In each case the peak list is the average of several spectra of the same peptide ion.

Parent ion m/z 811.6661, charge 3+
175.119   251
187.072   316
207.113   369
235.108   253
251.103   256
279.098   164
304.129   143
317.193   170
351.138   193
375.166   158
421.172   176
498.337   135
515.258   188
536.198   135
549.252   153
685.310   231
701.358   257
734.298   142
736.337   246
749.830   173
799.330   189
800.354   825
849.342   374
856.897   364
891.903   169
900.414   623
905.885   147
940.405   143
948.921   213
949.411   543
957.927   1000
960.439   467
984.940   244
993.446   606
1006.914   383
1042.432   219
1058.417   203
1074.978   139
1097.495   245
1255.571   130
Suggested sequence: ADYADSLTENGTHGSDSVES[+79.9663]AAR (70%); or ADYADSLTENGTHGSDS[+79.9663]VESAAR (30%)
Protein match: Nucleoside diphosphate kinase (ndk, P0A763); Protein positions: 105-127
Interpreted peaks for the leading candidate: 175.119: y1, 317.193: y3, 799.330: y7, 1058.417: y10, 734.298: y14++, 849.342: y16++, 905.885: y17++, 1006.914: y19++, 1042.432: y20++, 187.072: b2, 421.172: b4, 536.198: b5, 515.258: y5-H3PO4, 701.358: y7-H3PO4, 960.439: y10-H3PO4, 1097.495: y11-H3PO4, 549.252: y11-H3PO4++, 1255.571: y13-H3PO4, 685.310: y14-H3PO4++, 749.830: y15-H3PO4++, 800.354: y16-H3PO4++, 856.897: y17-H3PO4++, 900.414: y18-H3PO4++, 957.927: y19-H3PO4++, 993.446: y20-H3PO4++, 1074.978: y21-H3PO4++, 207.113: internal-YA-CO, 235.108: internal-YA, 251.103: internal-DY-CO, 279.098: internal-DY

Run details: Species sampled: Escherichia coli. Fragmentation was carried out by HCD.